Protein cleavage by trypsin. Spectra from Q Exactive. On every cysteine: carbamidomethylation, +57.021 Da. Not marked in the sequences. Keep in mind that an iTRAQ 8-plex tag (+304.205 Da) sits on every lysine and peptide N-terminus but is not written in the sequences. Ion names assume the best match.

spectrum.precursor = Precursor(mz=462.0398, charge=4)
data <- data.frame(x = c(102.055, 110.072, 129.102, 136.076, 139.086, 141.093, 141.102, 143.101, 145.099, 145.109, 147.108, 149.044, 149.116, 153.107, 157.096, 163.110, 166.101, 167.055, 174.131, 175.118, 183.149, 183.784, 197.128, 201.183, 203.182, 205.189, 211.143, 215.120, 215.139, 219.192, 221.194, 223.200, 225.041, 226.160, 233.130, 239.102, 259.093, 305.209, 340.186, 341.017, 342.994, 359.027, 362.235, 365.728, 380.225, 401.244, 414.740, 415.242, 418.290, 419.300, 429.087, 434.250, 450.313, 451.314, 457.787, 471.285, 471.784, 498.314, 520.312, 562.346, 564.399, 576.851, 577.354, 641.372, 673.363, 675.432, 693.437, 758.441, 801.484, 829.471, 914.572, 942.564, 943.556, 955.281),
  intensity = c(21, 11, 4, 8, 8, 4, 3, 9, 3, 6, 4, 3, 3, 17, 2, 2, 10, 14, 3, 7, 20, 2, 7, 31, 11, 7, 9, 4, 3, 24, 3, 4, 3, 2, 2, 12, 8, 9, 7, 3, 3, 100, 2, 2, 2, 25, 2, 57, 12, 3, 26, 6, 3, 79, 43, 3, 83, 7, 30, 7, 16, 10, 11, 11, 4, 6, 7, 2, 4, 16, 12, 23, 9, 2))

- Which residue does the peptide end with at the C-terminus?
  K = lysine.

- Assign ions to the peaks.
  - 102.06: imm(E)
- 183.15: int. IP-CO
- 211.14: int. IP
- 226.16: y1++
- 305.21: intact tag
- 340.19: int. PIE
- 415.24: b5++
- 434.25: b1
- 451.31: y1
- 457.79: p-NH3++++
- 471.78: b6++
- 520.31: b7++
- 564.40: y2
- 576.85: b8++
- 577.35: b8++ 13C
- 641.37: b9++
- 675.43: y3-H2O
- 693.44: y3
- 758.44: b4
- 801.48: a5
- 829.47: b5
- 914.57: a6
- 942.56: b6

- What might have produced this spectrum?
  ERPAAIPIEIK (0.99)

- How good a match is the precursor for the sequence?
  A theoretical m/z of 462.0409 puts the error at -2.4 ppm.

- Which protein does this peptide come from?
  non-specific serine/threonine protein kinase (A0A4D6K6S9), residues 347 to 357.